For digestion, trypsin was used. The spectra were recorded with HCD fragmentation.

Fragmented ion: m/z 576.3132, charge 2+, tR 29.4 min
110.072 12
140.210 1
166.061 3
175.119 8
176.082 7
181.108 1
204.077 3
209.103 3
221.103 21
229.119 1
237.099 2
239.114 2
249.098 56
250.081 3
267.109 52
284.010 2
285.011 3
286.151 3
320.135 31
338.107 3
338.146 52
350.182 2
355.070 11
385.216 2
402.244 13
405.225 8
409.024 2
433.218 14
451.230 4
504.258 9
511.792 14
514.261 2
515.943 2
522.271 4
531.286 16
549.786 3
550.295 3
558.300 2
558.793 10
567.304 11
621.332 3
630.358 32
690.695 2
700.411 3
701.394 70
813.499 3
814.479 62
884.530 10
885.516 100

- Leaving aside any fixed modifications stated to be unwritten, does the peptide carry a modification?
  Yes (deamidation on Q7).

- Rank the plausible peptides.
    EHALAVQ[Deamidated]VQR, firm

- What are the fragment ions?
  y1 at 175.119 | y3 at 402.244 | y4 at 531.286 | y5 at 630.358 | y6 at 701.394 | y7 at 814.479 | y8 at 885.516 | y9^2 at 511.792 | b2 at 267.109 | b3 at 338.146 | b4 at 451.230 | b5 at 522.271 | b6 at 621.332 | y2-NH3 at 286.151 | y3-NH3 at 385.216 | y4-NH3 at 514.261 | b2-H2O at 249.098 | b3-H2O at 320.135 | b4-H2O at 433.218 | b5-H2O at 504.258 | a2 at 239.114 | parent-H2O^2 at 567.304 | HA-CO internal at 181.108 | HA internal at 209.103 | VQ[Deamidated] internal at 229.119 | imm(H) at 110.072

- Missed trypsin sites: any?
  No.

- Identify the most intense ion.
  m/z 885.516, ion y8, the last 8 residues (ALAVQVQR), charge 1+.

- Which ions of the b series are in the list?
  b2, b3, b4, b5 and b6.

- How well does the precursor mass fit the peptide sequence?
  Since the calculated m/z is 576.3120, the error works out to +2.1 ppm.